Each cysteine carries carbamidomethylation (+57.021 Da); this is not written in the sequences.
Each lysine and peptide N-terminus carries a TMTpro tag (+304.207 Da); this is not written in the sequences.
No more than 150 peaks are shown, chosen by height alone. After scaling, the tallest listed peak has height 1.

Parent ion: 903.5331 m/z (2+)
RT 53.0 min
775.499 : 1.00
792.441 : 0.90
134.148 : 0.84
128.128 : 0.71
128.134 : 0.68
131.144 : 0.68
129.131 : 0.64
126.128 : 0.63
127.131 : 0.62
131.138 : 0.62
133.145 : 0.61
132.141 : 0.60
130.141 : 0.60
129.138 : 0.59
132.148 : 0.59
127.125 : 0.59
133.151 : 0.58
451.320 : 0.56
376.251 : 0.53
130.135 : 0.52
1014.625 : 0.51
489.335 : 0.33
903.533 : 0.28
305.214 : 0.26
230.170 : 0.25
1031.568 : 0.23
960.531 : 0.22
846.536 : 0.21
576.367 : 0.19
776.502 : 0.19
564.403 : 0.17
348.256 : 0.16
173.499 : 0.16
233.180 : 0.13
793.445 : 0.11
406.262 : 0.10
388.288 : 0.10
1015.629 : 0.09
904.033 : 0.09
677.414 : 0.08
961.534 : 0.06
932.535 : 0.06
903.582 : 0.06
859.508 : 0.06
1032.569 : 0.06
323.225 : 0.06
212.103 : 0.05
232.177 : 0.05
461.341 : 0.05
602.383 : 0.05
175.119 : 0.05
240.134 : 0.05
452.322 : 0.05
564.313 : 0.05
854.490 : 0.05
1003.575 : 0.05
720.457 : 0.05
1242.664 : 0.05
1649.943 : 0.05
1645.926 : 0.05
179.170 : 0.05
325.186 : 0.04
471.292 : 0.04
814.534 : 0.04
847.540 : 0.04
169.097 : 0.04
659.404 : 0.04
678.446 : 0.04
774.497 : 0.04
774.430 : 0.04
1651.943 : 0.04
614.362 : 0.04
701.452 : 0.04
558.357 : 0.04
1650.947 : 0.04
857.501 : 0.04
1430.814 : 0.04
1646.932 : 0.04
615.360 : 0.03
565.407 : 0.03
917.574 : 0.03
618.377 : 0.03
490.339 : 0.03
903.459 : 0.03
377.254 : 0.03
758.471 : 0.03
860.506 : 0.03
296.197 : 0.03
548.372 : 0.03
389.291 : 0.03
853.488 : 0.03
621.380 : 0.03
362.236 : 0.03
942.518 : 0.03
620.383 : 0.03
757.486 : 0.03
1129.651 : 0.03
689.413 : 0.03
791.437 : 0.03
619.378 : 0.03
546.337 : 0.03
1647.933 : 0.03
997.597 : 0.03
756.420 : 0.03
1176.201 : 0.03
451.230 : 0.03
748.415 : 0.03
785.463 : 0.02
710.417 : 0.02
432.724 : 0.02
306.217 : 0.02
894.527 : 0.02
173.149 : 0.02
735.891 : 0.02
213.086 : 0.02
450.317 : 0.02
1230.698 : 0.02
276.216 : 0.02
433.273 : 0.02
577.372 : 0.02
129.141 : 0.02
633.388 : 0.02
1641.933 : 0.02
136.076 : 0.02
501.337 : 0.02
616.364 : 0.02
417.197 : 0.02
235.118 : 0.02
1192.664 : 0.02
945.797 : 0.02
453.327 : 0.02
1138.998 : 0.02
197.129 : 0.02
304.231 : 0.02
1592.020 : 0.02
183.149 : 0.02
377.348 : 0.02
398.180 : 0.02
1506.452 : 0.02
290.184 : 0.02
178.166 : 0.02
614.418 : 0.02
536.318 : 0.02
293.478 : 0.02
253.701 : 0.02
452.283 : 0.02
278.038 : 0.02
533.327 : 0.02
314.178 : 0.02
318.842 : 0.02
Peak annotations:
451.320  y1 +K
564.403  y2 +L
678.446  y3 +N
775.499  y4 +P
846.536  y5 +A
917.574  y6 +A
1014.625  y7 +P
1129.651  y8 +D
1230.698  y9 +T
1430.814  y11 +LS
376.251  b1 +A
489.335  b2 +L
576.367  b3 +S
677.414  b4 +T
792.441  b5 +D
960.531  b7 +PA
1031.568  b8 +A
1242.664  b10 +PN
757.486  y4-18
758.471  y4-17
997.597  y7-17
558.357  b3-18
659.404  b4-18
774.430  b5-18
942.518  b7-18
348.256  a1
461.341  a2
548.372  a3
932.535  a7
1003.575  a8
894.527  parent-18^2
903.533  parent^2
169.097  int(PA)
212.103  int(PN)
213.086  int(DP)
240.134  int(PAA)
325.186  int(PNL)
417.197  int(LSTD)
451.230  int(PAAPN)
564.313  int(PAAPNL)
305.214  intact tag
126.128  tag reporter
127.125  tag reporter
127.131  tag reporter
128.128  tag reporter
128.134  tag reporter
129.131  tag reporter
129.138  tag reporter
129.141  tag reporter
130.135  tag reporter
130.141  tag reporter
131.138  tag reporter
131.144  tag reporter
132.141  tag reporter
132.148  tag reporter
133.145  tag reporter
133.151  tag reporter
134.148  tag reporter
306.217  intact tag+i
377.254  b1+i
452.322  y1+i
453.327  y1+2i
490.339  b2+i
565.407  y2+i
577.372  b3+i
776.502  y4+i
793.445  b5+i
847.540  y5+i
904.033  parent^2+i
961.534  b7+i
1015.629  y7+i
1032.569  b8+i
ID: ALSTDPAAPNLK
P(correct): 0.99
Could also be: nothing close
Modifications: only the fixed ones; Theoretical neutral mass: 1805.0544 Da; Precursor error: -1.5 ppm; Precursor neutral mass: 1805.052 Da

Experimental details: Species: Rattus norvegicus. Conditions of this sample: material: whole brain. Peptides were produced with trypsin as the protease. Acquisition details: instrument Orbitrap Fusion, fragmentation HCD.